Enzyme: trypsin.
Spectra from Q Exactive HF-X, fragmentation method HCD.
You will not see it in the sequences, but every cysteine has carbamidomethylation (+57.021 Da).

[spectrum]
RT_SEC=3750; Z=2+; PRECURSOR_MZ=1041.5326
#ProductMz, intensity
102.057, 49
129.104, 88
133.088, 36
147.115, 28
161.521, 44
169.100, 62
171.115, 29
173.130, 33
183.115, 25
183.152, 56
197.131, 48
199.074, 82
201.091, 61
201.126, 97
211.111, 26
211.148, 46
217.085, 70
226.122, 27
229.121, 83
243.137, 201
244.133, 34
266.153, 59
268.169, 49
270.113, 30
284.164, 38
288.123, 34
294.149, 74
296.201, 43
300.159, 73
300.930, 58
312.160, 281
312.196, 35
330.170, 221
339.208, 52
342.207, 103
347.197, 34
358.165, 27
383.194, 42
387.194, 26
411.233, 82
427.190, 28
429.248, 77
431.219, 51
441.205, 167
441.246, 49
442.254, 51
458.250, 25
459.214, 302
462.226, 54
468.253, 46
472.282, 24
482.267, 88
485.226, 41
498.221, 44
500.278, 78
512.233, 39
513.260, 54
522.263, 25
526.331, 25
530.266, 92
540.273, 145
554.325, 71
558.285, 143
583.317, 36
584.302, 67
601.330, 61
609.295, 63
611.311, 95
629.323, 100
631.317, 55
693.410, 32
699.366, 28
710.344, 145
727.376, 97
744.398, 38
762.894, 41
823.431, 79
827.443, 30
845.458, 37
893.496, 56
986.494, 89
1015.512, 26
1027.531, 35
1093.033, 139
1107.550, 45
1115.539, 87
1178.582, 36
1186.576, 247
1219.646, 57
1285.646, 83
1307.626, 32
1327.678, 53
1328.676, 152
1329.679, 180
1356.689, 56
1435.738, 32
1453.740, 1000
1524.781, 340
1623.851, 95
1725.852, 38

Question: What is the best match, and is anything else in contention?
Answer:
1. ESLEVAPAVAEYLTFDAEK (confidence 0.99)

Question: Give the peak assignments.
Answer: 1453.740 (y13), 1524.781 (y14), 459.214 (b4), 312.160 (b3-H2O), 1186.576 (y10), 330.170 (b3), 243.137 (LE internal), 441.205 (b4-H2O), 710.344 (y6), 540.273 (b5-H2O), 558.285 (b5), 342.207 (LEV internal), 629.323 (b6), 727.376 (y13²⁺), 201.126 (SL internal), 611.311 (b6-H2O), 1623.851 (y15), 986.494 (y8), 129.104 (y1-H2O), 1115.539 (y9), 1285.646 (y11), 229.121 (EV internal), 199.074 (b2-H2O), 823.431 (y7), 300.159 (EVA internal), 217.085 (b2), 609.295 (y5), 169.100 (AP internal), 201.091 (AE internal), 601.330 (a6), 1356.689 (y12), 631.317 (PAVAEY internal), 462.226 (y4), 339.208 (VAPA internal), 431.219 (a4), 102.057 (a1), 268.169 (VAP internal), 468.253 (PAVAE internal), 762.894 (y14²⁺), 347.197 (y3), 173.130 (SL-CO internal), 1435.738 (y13-H2O), 171.115 (VA internal), 147.115 (y1), 211.111 (EV-H2O internal), 183.115 (SL-H2O internal)

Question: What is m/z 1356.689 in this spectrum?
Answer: Ion: y12. m/z: 1356.689. Corresponds to the last 12 residues (AVAEYLTFDAEK), charge 1+.

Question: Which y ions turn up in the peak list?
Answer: y1, y3, y4, y5, y6, y7, y8, y9, y10, y11, y12, y13, y14 and y15.

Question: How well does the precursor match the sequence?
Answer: The calculated m/z is 1041.5175, so the error is +14.5 ppm.